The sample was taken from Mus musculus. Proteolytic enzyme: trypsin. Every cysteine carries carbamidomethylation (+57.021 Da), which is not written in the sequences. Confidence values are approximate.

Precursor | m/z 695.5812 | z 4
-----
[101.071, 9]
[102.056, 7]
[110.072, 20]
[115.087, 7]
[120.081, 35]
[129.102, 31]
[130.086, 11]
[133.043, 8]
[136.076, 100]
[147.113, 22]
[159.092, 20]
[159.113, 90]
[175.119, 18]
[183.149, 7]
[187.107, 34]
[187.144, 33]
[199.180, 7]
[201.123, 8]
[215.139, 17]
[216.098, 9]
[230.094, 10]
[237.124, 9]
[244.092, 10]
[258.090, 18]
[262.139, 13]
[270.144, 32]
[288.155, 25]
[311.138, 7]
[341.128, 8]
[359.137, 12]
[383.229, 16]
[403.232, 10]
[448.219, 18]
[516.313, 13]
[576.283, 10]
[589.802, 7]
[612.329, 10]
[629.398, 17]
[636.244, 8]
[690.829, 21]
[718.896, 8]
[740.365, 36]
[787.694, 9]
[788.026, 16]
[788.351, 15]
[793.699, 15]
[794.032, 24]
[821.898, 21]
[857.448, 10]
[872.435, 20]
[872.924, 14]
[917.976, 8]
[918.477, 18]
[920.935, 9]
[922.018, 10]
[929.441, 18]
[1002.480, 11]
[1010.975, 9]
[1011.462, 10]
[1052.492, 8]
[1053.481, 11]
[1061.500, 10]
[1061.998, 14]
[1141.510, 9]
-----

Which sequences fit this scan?
SVTLPCTYNTYVSDREGFIQWDK
Estimated probability: 0.99

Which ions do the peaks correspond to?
{"136.076": "immonium Y", "159.113": "a2", "740.365": "y12^2+", "120.081": "immonium F", "187.107": "b2", "187.144": "internal TL-CO", "270.144": "b3-H2O", "129.102": "y1-H2O", "288.155": "b3", "794.032": "y19^3+ isotope", "147.113": "y1", "690.829": "y11^2+", "821.898": "y13^2+", "159.092": "immonium W", "448.219": "y3", "929.441": "y15^2+", "258.090": "internal PC", "215.139": "internal TL", "383.229": "b4-H2O", "793.699": "y19^3+", "1061.998": "y17^2+ isotope", "262.139": "y2", "359.137": "internal PCT", "130.086": "y1-NH3", "576.283": "y4", "230.094": "internal PC-CO", "1061.500": "y17^2+", "101.071": "immonium Q", "1141.510": "y18^2+", "920.935": "y15-NH3^2+", "1010.975": "y16^2+", "216.098": "y3-NH3^2+", "341.128": "internal PCT-H2O", "201.123": "internal VT", "636.244": "internal PCTYN", "133.043": "immonium C(cam)", "1052.492": "y17-H2O^2+", "589.802": "y9^2+", "102.056": "immonium E"}

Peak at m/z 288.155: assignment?
That's b3 at m/z 288.155, in other words the first 3 residues (SVT), charge 1+.